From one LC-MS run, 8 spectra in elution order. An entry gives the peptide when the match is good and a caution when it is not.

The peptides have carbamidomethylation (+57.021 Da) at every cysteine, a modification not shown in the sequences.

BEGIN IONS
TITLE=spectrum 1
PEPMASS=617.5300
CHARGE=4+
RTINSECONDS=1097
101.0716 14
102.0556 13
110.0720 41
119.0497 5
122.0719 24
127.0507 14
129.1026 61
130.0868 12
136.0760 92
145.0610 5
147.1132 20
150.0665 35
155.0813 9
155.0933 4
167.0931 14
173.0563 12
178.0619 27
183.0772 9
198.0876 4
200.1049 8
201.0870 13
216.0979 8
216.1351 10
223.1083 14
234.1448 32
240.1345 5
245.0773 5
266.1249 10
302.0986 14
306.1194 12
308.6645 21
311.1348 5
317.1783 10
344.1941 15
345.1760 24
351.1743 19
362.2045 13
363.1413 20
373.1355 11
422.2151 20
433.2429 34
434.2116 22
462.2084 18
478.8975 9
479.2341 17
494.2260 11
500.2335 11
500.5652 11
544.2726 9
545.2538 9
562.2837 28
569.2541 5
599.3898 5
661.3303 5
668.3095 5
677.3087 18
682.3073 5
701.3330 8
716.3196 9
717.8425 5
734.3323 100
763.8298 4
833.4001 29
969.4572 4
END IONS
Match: [Carbamyl]-HQGVMVGMGQKDCYVGDEAQSK
Probability: 80%
Also possible: HQGVMVGMGQK[Carbamyl]DCYVGDEAQSK, 5%
Localization is not certain.
Annotated peaks, taking the likeliest candidate: 147.1132 [y1] | 234.1448 [y2] | 362.2045 [y3] | 433.2429 [y4] | 562.2837 [y5] | 677.3087 [y6] | 734.3323 [y7] | 833.4001 [y8] | 129.1026 [y1-H2O] | 130.0868 [y1-NH3] | 216.1351 [y2-H2O] | 344.1941 [y3-H2O] | 345.1760 [y3-NH3] | 544.2726 [y5-H2O] | 545.2538 [y5-NH3] | 716.3196 [y7-H2O] | 145.0610 [GD-CO internal] | 173.0563 [GD internal] | 183.0772 [EA-H2O internal] | 198.0876 [QS-H2O internal] | 200.1049 [AQ internal] | 201.0870 [EA internal] | 216.0979 [QS internal] | 245.0773 [DE internal] | 302.0986 [GDE internal] | 373.1355 [GDEA internal] | 101.0716 [imm Q] | 102.0556 [imm E] | 110.0720 [imm H] | 136.0760 [imm Y]

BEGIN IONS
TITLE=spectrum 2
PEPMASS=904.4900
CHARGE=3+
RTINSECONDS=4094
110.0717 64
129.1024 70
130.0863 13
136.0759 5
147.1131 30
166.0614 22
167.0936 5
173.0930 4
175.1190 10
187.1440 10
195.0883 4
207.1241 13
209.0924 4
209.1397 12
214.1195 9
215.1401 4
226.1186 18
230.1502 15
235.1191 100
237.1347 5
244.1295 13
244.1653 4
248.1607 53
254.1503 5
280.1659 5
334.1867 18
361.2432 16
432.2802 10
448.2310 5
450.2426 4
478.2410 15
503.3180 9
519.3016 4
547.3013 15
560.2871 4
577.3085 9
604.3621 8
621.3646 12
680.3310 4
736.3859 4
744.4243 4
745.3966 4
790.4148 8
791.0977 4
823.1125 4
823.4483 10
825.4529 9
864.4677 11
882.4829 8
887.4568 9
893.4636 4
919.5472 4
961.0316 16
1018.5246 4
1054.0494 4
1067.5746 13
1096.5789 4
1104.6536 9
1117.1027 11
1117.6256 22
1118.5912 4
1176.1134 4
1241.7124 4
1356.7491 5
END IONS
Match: DKPHVNVGTIGHVDHGKTTLTAAITK via the M+1 peak
Probability: 90%
Also possible: none close
Annotated peaks: 147.1131 [y1] | 248.1607 [y2] | 361.2432 [y3] | 432.2802 [y4] | 503.3180 [y5] | 604.3621 [y6] | 919.5472 [y9] | 1104.6536 [y11] | 1241.7124 [y12] | 621.3646 [y12 2+] | 1356.7491 [y13] | 825.4529 [y16 2+] | 961.0316 [y19 2+] | 1067.5746 [y21 2+] | 1117.1027 [y22 2+] | 823.1125 [y24 3+] | 244.1295 [b2] | 478.2410 [b4] | 577.3085 [b5] | 790.4148 [b7] | 1118.5912 [b11] | 1054.0494 [b20 2+] | 129.1024 [y1-H2O] | 130.0863 [y1-NH3] | 230.1502 [y2-H2O] | 226.1186 [b2-H2O] | 560.2871 [b5-NH3] | 887.4568 [b17-H2O 2+] | 450.2426 [a4] | 167.0936 [GH-CO internal] | 173.0930 [TA internal] | 187.1440 [TI-CO internal] | 195.0883 [GH internal] | 207.1241 [PH-CO internal] | 209.1397 [HV-CO internal] | 214.1195 [VN internal] | 215.1401 [TI internal] | 235.1191 [PH internal] | 237.1347 [HV internal] | 334.1867 [PHV internal] | 448.2310 [PHVN internal] | 547.3013 [PHVNV internal] | 110.0717 [imm H] | 823.4483 [y24 3+ M+1]

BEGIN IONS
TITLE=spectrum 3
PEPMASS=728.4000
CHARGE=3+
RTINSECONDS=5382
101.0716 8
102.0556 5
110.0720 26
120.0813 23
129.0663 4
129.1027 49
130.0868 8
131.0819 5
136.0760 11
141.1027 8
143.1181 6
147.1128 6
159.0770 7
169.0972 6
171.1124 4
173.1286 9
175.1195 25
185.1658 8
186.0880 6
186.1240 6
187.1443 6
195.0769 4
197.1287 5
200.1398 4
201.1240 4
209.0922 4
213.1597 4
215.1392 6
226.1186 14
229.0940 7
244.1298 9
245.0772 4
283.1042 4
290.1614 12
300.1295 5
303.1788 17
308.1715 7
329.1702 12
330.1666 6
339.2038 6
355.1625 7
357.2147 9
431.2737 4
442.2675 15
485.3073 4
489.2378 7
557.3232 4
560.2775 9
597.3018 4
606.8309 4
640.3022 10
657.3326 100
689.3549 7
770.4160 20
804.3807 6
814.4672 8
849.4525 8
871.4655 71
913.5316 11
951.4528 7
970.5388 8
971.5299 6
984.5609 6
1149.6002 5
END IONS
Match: DKLKSELVANNVTLPAGEQR via the M+1 peak
Probability: 90%
Also possible: none close
Annotated peaks: 175.1195 [y1] | 303.1788 [y2] | 489.2378 [y4] | 560.2775 [y5] | 657.3326 [y6] | 329.1702 [y6 2+] | 770.4160 [y7] | 871.4655 [y8] | 970.5388 [y9] | 849.4525 [y16 2+] | 244.1298 [b2] | 357.2147 [b3] | 485.3073 [b4] | 814.4672 [b7] | 913.5316 [b8] | 984.5609 [b9] | 606.8309 [b11 2+] | 640.3022 [y6-NH3] | 226.1186 [b2-H2O] | 339.2038 [b3-H2O] | 129.0663 [AG internal] | 141.1027 [PA-CO internal] | 143.1181 [VA-CO internal] | 169.0972 [PA internal] | 171.1124 [VA internal] | 173.1286 [VT-CO internal] | 185.1658 [LV-CO internal] | 186.0880 [AN internal] | 187.1443 [TL-CO internal] | 197.1287 [TL-H2O internal] | 201.1240 [VT internal] | 213.1597 [LV internal] | 215.1392 [TL internal] | 229.0940 [NN internal] | 300.1295 [ANN internal] | 330.1666 [SEL internal] | 355.1625 [PAGE internal] | 101.0716 [imm Q] | 102.0556 [imm E]

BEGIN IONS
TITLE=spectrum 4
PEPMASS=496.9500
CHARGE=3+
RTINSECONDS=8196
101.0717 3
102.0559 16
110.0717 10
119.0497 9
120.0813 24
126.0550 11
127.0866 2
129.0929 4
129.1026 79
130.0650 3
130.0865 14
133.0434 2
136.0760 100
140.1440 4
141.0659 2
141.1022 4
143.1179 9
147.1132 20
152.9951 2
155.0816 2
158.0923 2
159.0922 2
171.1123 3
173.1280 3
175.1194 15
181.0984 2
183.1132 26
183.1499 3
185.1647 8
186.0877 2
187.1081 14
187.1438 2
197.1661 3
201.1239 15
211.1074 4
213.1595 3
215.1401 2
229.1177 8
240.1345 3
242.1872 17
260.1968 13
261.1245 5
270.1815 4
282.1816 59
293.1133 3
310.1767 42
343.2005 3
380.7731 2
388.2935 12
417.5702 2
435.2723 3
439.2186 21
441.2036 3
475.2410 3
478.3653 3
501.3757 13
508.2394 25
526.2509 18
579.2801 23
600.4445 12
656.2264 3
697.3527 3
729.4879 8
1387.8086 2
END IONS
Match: [Gln->pyro-Glu]-QVVESAYEVIKLK
Probability: 99%
Also possible: none close
Annotated peaks: 147.1132 [y1] | 260.1968 [y2] | 388.2935 [y3] | 501.3757 [y4] | 600.4445 [y5] | 729.4879 [y6] | 211.1074 [b2] | 310.1767 [b3] | 439.2186 [b4] | 526.2509 [b5] | 129.1026 [y1-H2O] | 130.0865 [y1-NH3] | 242.1872 [y2-H2O] | 508.2394 [b5-H2O] | 579.2801 [b6-H2O] | 183.1132 [a2] | 282.1816 [a3] | 185.1647 [VI-CO internal] | 201.1239 [VE-CO internal] | 213.1595 [VI internal] | 229.1177 [VE internal] | 293.1133 [YE internal] | 101.0717 [imm Q] | 102.0559 [imm E] | 136.0760 [imm Y]

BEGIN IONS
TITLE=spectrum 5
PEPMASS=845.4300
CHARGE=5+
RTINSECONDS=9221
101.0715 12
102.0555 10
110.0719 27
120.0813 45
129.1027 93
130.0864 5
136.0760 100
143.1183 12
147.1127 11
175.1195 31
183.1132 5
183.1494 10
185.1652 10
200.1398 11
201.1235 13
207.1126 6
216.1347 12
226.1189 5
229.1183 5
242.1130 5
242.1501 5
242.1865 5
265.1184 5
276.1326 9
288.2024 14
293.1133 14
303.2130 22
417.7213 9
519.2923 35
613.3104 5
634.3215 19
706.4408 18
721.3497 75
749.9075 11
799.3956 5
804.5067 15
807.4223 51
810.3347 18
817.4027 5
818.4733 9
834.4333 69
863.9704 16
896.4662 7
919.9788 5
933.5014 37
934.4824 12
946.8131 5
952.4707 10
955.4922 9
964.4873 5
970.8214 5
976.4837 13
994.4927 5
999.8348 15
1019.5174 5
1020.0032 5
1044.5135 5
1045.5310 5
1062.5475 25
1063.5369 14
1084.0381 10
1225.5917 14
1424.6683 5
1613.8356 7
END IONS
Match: KLALQLHPDRNPDDPQAQEKFQDLGAAYEVLSDSEKR via the M+1 peak
Probability: 90%
Also possible: none close
Annotated peaks: 175.1195 [y1] | 303.2130 [y2] | 519.2923 [y4] | 634.3215 [y5] | 721.3497 [y6] | 834.4333 [y7] | 417.7213 [y7 2+] | 933.5014 [y8] | 1062.5475 [y9] | 1225.5917 [y10] | 613.3104 [y10 2+] | 964.4873 [y17 2+] | 242.1865 [b2] | 804.5067 [b7] | 749.9075 [b13 2+] | 1613.8356 [b14] | 807.4223 [b14 2+] | 919.9788 [b16 2+] | 955.4922 [b17 2+] | 1019.5174 [b18 2+] | 1084.0381 [b19 2+] | 952.4707 [b25 3+] | 999.8348 [b27 3+] | 817.4027 [y7-NH3] | 1044.5135 [y9-H2O] | 1045.5310 [y9-NH3] | 1020.0032 [y18-NH3 2+] | 183.1132 [LS-H2O internal] | 201.1235 [LS internal] | 226.1189 [PQ internal] | 229.1183 [DL internal] | 242.1501 [LQ internal] | 265.1184 [YE-CO internal] | 276.1326 [FQ internal] | 293.1133 [YE internal] | 101.0715 [imm Q] | 102.0555 [imm E] | 110.0719 [imm H] | 120.0813 [imm F] | 136.0760 [imm Y]

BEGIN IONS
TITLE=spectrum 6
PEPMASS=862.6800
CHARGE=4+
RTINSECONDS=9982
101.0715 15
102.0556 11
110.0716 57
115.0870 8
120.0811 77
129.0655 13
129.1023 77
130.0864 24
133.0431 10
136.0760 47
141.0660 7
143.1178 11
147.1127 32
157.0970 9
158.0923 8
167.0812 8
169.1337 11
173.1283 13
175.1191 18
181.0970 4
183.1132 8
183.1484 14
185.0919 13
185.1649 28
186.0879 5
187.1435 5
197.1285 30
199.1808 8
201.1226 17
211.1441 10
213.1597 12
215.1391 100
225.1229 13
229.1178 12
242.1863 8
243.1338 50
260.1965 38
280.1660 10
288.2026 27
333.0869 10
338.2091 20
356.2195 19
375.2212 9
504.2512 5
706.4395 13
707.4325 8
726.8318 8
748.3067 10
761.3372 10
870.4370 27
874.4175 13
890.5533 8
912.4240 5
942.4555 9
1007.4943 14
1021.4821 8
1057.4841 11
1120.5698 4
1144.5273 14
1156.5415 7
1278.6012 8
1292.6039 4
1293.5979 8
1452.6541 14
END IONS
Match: EILVEESNVQRVDSPVTVCGDIHGQFYDLK via the M+1 peak
Probability: 85%
Also possible: none close
Annotated peaks: 147.1127 [y1] | 260.1965 [y2] | 375.2212 [y3] | 870.4370 [y7] | 1007.4943 [y8] | 504.2512 [y8 2+] | 1120.5698 [y9] | 1452.6541 [y12] | 726.8318 [y12 2+] | 243.1338 [b2] | 356.2195 [b3] | 129.1023 [y1-H2O] | 130.0864 [y1-NH3] | 242.1863 [y2-H2O] | 225.1229 [b2-H2O] | 338.2091 [b3-H2O] | 102.0556 [a1] | 215.1391 [a2] | 157.0970 [SP-CO internal] | 158.0923 [GQ-CO internal] | 167.0812 [SP-H2O internal] | 169.1337 [PV-CO internal] | 173.1283 [VT-CO internal] | 183.1132 [VT-H2O internal] | 185.0919 [SP internal] | 185.1649 [LV-CO internal] | 186.0879 [GQ internal] | 197.1285 [PV internal] | 201.1226 [VT internal] | 213.1597 [LV internal] | 229.1178 [VE internal] | 333.0869 [CGD internal] | 101.0715 [imm Q] | 110.0716 [imm H] | 120.0811 [imm F] | 133.0431 [imm C(cam)] | 136.0760 [imm Y]

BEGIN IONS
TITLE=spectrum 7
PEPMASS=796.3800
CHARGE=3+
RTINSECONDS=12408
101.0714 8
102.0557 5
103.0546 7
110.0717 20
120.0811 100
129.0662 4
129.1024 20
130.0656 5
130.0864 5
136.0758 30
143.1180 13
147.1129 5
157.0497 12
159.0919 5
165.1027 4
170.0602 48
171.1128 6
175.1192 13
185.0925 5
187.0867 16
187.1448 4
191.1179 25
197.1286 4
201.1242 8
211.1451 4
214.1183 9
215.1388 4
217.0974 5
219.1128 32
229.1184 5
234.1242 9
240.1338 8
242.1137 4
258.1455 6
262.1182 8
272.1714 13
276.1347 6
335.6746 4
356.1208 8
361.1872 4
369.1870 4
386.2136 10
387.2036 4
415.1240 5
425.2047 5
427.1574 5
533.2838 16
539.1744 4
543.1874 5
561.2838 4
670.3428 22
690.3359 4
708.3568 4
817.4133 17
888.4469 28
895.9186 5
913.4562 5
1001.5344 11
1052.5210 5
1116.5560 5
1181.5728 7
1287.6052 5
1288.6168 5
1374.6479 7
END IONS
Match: FAVNFQ[Deamidated]TGFSGNDIAFHFNPR
Probability: 30%
Also possible: FAVN[Deamidated]FQTGFSGNDIAFHFNPR, 20%; FAVDFQTGFSGNDIAFHFNPR, 20%; FAVNFQTGFSGNDIAFHFNPR via the M+1 peak, 15%
Annotated peaks, taking the likeliest candidate: 175.1192 [y1] | 272.1714 [y2] | 386.2136 [y3] | 533.2838 [y4] | 670.3428 [y5] | 335.6746 [y5 2+] | 817.4133 [y6] | 888.4469 [y7] | 1001.5344 [y8] | 1116.5560 [y9] | 1374.6479 [y12] | 219.1128 [b2] | 369.1870 [y3-NH3] | 895.9186 [y16-H2O 2+] | 561.2838 [b5-H2O] | 191.1179 [a2] | 143.1180 [AV-CO internal] | 171.1128 [AV internal] | 201.1242 [DI-CO internal] | 214.1183 [VN internal] | 229.1184 [DI internal] | 234.1242 [NF-CO internal] | 262.1182 [NF internal] | 361.1872 [VNF internal] | 110.0717 [imm H] | 120.0811 [imm F]

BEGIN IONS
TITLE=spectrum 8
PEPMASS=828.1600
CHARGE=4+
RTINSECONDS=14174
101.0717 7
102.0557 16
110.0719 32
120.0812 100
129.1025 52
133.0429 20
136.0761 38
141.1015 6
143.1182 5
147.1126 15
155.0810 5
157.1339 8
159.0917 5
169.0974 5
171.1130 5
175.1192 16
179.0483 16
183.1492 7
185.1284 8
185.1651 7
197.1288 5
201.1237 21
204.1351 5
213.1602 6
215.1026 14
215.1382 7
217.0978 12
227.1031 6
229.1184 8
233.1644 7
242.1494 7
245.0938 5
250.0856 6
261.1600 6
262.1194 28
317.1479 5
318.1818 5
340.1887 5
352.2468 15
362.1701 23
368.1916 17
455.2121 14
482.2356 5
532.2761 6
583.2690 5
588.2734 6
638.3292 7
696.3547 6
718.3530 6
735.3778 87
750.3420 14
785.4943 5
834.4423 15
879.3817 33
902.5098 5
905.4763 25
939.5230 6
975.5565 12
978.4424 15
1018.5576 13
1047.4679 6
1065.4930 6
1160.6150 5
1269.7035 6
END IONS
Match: SLRDDYEVSCPELDQLVEAALAVPGVYGSR via the M+1 peak
Probability: 90%
Also possible: none close
Annotated peaks: 175.1192 [y1] | 482.2356 [y4] | 638.3292 [y6] | 735.3778 [y7] | 368.1916 [y7 2+] | 834.4423 [y8] | 905.4763 [y9] | 1018.5576 [y10] | 201.1237 [b2] | 750.3420 [b6] | 879.3817 [b7] | 978.4424 [b8] | 1065.4930 [b9] | 718.3530 [y7-NH3] | 1047.4679 [b9-H2O] | 340.1887 [PEL internal] | 455.2121 [PELD internal] | 583.2690 [PELDQ internal] | 696.3547 [PELDQL internal] | 101.0717 [imm Q] | 102.0557 [imm E] | 133.0429 [imm C(cam)] | 136.0761 [imm Y]

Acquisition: The sample was prepared from Homo sapiens. Conditions of this sample: material: peripheral blood mononuclear cells; treatment: untreated control; extract: cytoplasmic proteins; method: LC-MS/MS, Q Exactive. Enzyme: trypsin. Fragmentation: HCD.